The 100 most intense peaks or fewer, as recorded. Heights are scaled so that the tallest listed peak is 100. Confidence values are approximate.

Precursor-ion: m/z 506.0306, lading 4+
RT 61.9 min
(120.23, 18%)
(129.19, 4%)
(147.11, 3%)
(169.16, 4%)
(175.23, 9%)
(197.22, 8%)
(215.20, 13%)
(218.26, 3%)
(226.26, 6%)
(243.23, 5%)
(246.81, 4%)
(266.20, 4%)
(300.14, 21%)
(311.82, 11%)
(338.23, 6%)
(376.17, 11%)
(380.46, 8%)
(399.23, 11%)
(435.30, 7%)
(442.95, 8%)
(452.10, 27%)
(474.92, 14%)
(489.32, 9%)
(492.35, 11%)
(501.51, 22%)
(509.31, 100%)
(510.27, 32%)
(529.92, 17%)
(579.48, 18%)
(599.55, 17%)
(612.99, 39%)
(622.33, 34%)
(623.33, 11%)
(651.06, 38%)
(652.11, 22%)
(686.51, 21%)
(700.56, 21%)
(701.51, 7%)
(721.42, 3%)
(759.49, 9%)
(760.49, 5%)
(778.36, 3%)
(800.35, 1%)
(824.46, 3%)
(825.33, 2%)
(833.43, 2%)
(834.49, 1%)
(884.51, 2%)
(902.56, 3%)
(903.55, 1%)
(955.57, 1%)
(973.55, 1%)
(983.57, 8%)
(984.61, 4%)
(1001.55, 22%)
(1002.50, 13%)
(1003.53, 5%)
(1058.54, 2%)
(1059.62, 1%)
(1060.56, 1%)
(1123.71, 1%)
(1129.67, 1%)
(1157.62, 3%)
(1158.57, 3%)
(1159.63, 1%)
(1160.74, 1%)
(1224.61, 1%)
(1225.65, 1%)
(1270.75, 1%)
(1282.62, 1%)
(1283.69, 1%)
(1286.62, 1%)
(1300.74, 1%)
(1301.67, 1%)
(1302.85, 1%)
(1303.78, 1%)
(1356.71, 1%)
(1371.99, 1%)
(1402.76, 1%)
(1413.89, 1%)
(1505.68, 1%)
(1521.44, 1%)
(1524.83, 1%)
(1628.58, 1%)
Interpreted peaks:
175.23 y1
215.20 a2
243.23 b2
311.82 y5^2
338.23 y2
435.30 y3-NH3
442.95 b8-H2O^2
452.10 y3
492.35 b9-H2O^2 or y4-NH3
501.51 b9^2
509.31 y4
510.27 y4 13C
599.55 b11^2
622.33 y5
623.33 y5 13C
651.06 b12^2
700.56 b13^2
721.42 y6
824.46 y7
825.33 y7 13C
902.56 b8
903.55 b8 13C
983.57 b9-H2O
984.61 b9-H2O 13C
1001.55 b9
1002.50 b9 13C
1300.74 b12
1301.67 b12 13C
Proposed sequence: ELPKVPTHVPVCVLGNYR
Confidence: 99%
Next best: none
Modified residues: none; Elemental formula: C92H149N25O24S; Precursor error: +0.2 ppm; Share of listed intensity explained: 59%

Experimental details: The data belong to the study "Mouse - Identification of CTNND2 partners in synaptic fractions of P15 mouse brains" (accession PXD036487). Material from Mus musculus was analysed. The digestion used trypsin. Instrument = Orbitrap Fusion; fragmentation = HCD. MS2 resolution: low (0.5 m/z tolerance).